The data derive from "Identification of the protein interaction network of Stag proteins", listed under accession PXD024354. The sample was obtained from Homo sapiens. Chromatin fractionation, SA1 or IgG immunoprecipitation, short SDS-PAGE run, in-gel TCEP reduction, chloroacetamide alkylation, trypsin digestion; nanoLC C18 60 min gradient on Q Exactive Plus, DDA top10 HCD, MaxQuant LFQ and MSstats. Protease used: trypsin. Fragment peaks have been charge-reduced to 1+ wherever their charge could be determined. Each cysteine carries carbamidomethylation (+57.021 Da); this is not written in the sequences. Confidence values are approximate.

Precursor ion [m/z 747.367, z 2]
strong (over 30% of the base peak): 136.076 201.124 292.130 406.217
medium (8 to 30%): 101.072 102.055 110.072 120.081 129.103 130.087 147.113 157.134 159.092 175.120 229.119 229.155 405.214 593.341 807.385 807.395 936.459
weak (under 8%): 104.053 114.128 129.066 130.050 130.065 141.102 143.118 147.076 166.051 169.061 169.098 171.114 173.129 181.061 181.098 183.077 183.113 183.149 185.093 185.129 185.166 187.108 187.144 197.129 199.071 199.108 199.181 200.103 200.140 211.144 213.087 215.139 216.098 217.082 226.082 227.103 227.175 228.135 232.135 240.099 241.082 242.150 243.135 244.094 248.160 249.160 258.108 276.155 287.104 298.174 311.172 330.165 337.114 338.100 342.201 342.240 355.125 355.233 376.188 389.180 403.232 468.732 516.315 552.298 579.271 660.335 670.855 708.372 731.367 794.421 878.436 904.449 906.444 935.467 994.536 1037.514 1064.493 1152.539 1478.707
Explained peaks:
mz,ion
104.053,immonium M
120.081,immonium F
175.120,y1
201.124,a2
229.119,b2
330.165,internal IDT
342.201,b3
468.732,y8 2+
593.341,y5
708.372,y6
936.459,y8
1037.514,y9
1152.539,y10
Candidates, best first:
  DIIDTPMDFATVR 99%
Mods: none | Monoisotopic mass: 1492.7232 Da | Matched intensity: 21% | Protein: PH-interacting protein (PHIP, Q8WWQ0) | Position in protein: 1355-1367 | Organism: Homo sapiens | Order not shown by the fragments: D1-I2, P6-M7, F9-V12